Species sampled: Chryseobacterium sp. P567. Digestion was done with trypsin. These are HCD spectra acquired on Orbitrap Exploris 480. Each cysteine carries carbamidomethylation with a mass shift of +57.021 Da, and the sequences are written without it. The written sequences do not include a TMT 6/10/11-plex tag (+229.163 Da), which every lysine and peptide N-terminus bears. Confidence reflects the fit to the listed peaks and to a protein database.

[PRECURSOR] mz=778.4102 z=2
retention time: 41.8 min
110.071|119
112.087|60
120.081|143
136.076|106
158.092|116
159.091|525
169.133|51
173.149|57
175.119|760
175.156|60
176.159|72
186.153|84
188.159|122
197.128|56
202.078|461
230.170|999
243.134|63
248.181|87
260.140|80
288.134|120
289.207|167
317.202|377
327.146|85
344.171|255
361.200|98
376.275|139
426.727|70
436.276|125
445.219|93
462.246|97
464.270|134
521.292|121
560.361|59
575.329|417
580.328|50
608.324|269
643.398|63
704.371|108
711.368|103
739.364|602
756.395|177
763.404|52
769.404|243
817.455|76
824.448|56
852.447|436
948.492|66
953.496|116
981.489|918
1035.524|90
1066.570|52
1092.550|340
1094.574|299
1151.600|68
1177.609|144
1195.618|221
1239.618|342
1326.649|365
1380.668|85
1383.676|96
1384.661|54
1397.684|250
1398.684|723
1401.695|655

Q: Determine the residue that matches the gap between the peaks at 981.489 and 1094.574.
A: gap=113.085; residue=leucine or isoleucine (L/I); residue mass=113.084

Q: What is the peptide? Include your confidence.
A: SFGSMLELTWR
Chance of being right: 0.99

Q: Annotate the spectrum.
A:
175.12  y1+
361.20  y2+
462.25  y3+
575.33  y4+
704.37  y5+
817.46  y6+
948.49  y7+
1035.52  y8+
1092.55  y9+
1239.62  y10+
317.20  b1+
464.27  b2+
521.29  b3+
608.32  b4+
739.36  b5+
852.45  b6+
981.49  b7+
1094.57  b8+
1195.62  b9+
158.09  y1-NH3+
344.17  y2-NH3+
445.22  y3-NH3+
1177.61  b9-H2O+
289.21  a1+
436.28  a2+
580.33  a4+
711.37  a5+
824.45  a6+
953.50  a7+
769.40  precursor-H2O++
243.13  LE internal
260.14  TW-CO internal
288.13  TW internal
112.09  Imm-R-NH3
120.08  Imm-F
159.09  Imm-W
230.17  whole tag

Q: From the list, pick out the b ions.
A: b1, b2, b3, b4, b5, b6, b7, b8 and b9.

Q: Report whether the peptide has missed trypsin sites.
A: No.

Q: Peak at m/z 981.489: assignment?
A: m/z 981.489: b7+, the first 7 residues (SFGSMLE), charge 1+.